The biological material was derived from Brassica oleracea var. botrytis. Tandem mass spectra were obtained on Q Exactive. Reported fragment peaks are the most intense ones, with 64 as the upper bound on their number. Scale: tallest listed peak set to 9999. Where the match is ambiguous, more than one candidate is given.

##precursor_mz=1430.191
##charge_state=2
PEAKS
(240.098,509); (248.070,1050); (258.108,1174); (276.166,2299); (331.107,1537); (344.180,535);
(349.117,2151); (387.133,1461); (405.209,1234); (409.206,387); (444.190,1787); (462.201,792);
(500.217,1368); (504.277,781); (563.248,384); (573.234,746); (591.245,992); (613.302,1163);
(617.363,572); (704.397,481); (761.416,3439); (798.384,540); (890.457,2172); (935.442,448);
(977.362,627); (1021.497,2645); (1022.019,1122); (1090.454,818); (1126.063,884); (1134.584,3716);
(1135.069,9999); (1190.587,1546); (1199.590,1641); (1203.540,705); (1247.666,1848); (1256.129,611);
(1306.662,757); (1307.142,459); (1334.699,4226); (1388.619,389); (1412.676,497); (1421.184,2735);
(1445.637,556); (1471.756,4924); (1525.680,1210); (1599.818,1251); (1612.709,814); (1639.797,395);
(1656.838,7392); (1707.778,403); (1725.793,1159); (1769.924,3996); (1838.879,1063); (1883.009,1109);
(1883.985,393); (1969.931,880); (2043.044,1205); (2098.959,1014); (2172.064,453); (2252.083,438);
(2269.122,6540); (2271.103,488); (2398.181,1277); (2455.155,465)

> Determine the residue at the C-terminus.
Arginine (R).

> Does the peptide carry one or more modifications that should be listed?
Yes. On the peptide: carbamidomethylation on C2 and carbamidomethylation on C8.

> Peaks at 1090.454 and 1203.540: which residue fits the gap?
Gap of 113.086 observed, consistent with residue mass 113.084 for leucine or isoleucine (L/I).

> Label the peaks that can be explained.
{"y2 +TR": 276.166, "y3 +E": 405.209, "y4 +V": 504.277, "y5 +L": 617.363, "y6 +S": 704.397, "y7 +G": 761.416, "y8 +E": 890.457, "y9 +M": 1021.497, "y10 +L": 1134.584, "y11 +I": 1247.666, "y12 +S": 1334.699, "y13 +H": 1471.756, "y14 +Q": 1599.818, "y15 +G": 1656.838, "y16 +I": 1769.924, "y17 +I": 1883.009, "y18 +C(cam)": 2043.044, "y18²⁺": 1022.019, "y19 +E": 2172.064, "y20 +P": 2269.122, "y20²⁺": 1135.069, "y21 +E": 2398.181, "y21²⁺": 1199.590, "y22²⁺ +I": 1256.129, "y23²⁺ +T": 1306.662, "b2 +SC(cam)": 248.070, "b3 +T": 349.117, "b4 +I": 462.201, "b5 +E": 591.245, "b8 +PEC(cam)": 977.362, "b9 +I": 1090.454, "b10 +I": 1203.540, "b12 +GQ": 1388.619, "b13 +H": 1525.680, "b14 +S": 1612.709, "b15 +I": 1725.793, "b16 +L": 1838.879, "b17 +M": 1969.931, "b18 +E": 2098.959, "b22": 2455.155, "y15-NH3": 1639.797, "y20-H2O²⁺": 1126.063, "y21-H2O²⁺": 1190.587, "b3-H2O": 331.107, "b4-H2O": 444.190, "b5-H2O": 573.234, "b15-H2O": 1707.778, "a5": 563.248, "precursor-H2O²⁺": 1421.184, "internal-TIE": 344.180, "internal-PEC(cam)": 387.133, "internal-PEC(cam)I": 500.217, "internal-PEC(cam)II": 613.302, "y23²⁺ M+1": 1307.142, "y17 M+1": 1883.985}

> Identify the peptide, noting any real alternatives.
1. SC(cam)TIEPEC(cam)IIGQHSILMEGSLVETR 0.99

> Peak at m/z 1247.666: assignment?
Assignment for m/z 1247.666: y11, i.e. the last 11 residues (ILMEGSLVETR), charge 1+.